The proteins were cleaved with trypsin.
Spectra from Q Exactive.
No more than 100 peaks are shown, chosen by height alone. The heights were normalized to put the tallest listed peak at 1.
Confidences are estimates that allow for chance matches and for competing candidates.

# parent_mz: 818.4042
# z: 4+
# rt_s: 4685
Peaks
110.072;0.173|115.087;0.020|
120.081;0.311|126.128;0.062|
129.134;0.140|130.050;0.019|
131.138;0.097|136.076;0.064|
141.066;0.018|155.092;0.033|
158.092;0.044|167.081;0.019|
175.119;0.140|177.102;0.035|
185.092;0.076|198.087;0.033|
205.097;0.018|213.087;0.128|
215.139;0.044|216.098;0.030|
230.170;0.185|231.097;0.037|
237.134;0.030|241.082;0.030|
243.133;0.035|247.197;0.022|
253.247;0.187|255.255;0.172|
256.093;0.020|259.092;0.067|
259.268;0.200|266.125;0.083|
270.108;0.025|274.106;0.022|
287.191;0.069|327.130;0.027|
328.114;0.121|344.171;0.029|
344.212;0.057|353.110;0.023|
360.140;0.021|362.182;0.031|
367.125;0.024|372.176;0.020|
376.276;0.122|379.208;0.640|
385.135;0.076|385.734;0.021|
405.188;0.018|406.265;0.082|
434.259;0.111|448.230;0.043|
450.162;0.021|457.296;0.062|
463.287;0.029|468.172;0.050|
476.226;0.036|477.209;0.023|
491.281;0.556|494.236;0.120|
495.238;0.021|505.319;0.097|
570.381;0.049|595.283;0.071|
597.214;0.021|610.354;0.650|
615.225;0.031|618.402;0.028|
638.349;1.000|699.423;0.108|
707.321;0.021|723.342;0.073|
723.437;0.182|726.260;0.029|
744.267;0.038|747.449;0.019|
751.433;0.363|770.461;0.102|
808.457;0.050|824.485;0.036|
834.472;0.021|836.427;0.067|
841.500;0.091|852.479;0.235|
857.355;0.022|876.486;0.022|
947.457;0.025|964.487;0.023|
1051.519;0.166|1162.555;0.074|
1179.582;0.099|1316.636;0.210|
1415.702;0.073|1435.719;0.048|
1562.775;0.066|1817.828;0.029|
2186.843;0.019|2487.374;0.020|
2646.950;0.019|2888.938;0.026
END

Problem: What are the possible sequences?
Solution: [TMT6plex]-GFGFITPDDGTEELFVHQSQIQTDGFR
Confidence: 99%

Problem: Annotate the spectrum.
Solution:
mz,ion
110.072,imm H
120.081,imm F
126.128,reporter ion
129.134,reporter ion
131.138,reporter ion
158.092,y1-NH3
175.119,y1
177.102,FG-CO internal
185.092,PD-CO internal
198.087,QS-H2O internal
205.097,FG internal
213.087,PD internal
215.139,IT internal
216.098,QS internal
230.170,tag ion
231.097,TE internal
237.134,VH internal
241.082,EE-H2O internal
243.133,EL internal
259.092,EE internal
266.125,HQ internal
287.191,b1
328.114,PDD internal
360.140,TEE internal
362.182,y3-NH3
372.176,EEL internal
379.208,y3
385.135,PDDG internal
406.265,a2
434.259,b2
463.287,a3
476.226,y4-H2O
477.209,y4-NH3
491.281,b3
494.236,y4
495.238,y4+i
595.283,y5
610.354,a4
615.225,PDDGTE internal
638.349,b4
723.342,y6
723.437,a5
751.433,b5
824.485,a6
834.472,b6-H2O
836.427,y7
852.479,b6
947.457,y8-NH3
964.487,y8
1051.519,y9
1162.555,y10-NH3
1179.582,b9
1316.636,y11
1415.702,y12
1562.775,y13

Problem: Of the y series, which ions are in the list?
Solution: y1, y3, y4, y5, y6, y7, y8, y9, y11, y12 and y13.

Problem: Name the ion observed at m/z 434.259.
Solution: That's b2 at m/z 434.259, in other words the first 2 residues (GF), charge 1+.